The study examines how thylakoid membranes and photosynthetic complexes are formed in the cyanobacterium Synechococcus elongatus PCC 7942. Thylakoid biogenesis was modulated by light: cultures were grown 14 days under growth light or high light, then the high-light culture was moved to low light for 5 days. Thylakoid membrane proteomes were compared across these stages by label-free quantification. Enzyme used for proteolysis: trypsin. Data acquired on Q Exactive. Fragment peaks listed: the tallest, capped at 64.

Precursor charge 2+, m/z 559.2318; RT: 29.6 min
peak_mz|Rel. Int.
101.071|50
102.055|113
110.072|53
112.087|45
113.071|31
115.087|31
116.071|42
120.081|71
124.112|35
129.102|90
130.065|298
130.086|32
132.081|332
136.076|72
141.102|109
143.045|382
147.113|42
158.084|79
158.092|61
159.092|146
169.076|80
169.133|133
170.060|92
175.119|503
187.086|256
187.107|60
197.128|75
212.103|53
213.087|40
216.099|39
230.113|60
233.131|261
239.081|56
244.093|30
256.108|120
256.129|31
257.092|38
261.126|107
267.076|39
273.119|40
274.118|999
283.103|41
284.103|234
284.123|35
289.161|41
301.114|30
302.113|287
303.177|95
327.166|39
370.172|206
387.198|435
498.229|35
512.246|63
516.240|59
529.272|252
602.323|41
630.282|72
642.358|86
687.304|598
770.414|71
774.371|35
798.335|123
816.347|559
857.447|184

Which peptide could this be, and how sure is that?
DWEGNEPDR
ID confidence: 0.99
Alternative assignments: none

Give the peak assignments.
274.118 a2, 687.304 y6, 816.347 y7, 175.119 y1, 387.198 y3, 302.113 b2, 284.103 b2-H2O, 370.172 y3-NH3, 159.092 W immonium, 798.335 y7-H2O, 102.055 E immonium, 630.282 y5, 158.092 y1-NH3, 516.240 y4, 112.087 R-NH3 immonium, 283.103 int. EGN-H2O, 213.087 int. PD, 273.119 y2-NH3, 216.099 int. NE-CO, 498.229 y4-H2O, 301.114 int. EGN, 244.093 int. NE

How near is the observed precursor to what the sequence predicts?
Theoretical m/z 559.2309; mass error +1.6 ppm.